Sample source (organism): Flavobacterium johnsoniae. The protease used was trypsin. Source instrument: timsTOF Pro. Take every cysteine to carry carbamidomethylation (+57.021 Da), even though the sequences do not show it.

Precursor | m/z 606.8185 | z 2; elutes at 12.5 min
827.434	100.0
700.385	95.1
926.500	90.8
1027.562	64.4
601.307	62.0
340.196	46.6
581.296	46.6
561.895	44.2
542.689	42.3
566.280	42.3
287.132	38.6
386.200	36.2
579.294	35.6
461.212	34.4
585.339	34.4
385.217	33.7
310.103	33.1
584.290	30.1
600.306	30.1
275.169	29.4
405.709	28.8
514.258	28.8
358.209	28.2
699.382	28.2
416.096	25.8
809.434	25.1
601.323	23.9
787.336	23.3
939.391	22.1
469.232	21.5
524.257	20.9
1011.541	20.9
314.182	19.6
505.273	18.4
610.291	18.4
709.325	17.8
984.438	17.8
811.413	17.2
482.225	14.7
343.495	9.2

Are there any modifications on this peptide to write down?
No, there is none to report.

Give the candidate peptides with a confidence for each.
GQTVQVNPNQK (99%)

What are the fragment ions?
  275.17 y2+
  600.31 y5+
  699.38 y6+
  827.43 y7+
  926.50 y8+
  287.13 b3+
  386.20 b4+
  514.26 b5+
  469.23 y4-NH3+
  405.71 y7-NH3++
  505.27 y9-H2O++

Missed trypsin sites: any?
The peptide contains none.

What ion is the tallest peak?
m/z 827.434 is labelled y7+, which refers to the last 7 residues (QVNPNQK), charge 1+.

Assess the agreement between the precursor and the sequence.
The m/z calculates to 606.8202, so the error is -2.8 ppm.

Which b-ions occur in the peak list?
b3, b4 and b5.